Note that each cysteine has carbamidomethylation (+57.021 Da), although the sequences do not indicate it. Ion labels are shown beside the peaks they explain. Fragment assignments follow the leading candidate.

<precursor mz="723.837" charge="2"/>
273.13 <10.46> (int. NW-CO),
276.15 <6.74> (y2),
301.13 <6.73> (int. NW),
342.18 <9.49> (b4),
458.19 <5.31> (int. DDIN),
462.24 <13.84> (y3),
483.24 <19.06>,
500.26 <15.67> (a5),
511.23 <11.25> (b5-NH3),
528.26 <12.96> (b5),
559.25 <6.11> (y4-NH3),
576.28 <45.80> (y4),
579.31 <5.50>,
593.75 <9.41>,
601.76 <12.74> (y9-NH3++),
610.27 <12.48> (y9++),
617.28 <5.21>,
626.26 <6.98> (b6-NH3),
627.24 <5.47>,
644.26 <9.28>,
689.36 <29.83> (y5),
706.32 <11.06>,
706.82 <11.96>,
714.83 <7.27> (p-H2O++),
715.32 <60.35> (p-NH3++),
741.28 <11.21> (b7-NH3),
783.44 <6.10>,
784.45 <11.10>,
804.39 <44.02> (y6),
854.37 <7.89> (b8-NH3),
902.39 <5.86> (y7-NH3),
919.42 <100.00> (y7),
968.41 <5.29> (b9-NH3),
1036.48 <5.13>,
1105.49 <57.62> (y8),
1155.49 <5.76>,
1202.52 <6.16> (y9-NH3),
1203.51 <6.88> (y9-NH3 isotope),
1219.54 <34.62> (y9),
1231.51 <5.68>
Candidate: GGINWDDINWEK (prob. 99%)
Mods: none | Formula: C65H91N17O21 | Theoretical neutral mass: 1445.6575 Da | Share of listed intensity explained: 83% | Backbone bonds with an ion: 8 of 11 | Order taken from the database: G1-I3, E11-K12

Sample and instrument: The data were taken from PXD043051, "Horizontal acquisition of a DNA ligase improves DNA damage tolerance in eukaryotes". Species: Adineta vaga. Experimental condition: material: whole animal soluble protein extract. Digestion enzyme: trypsin. What were the spectra measured on? timsTOF Pro.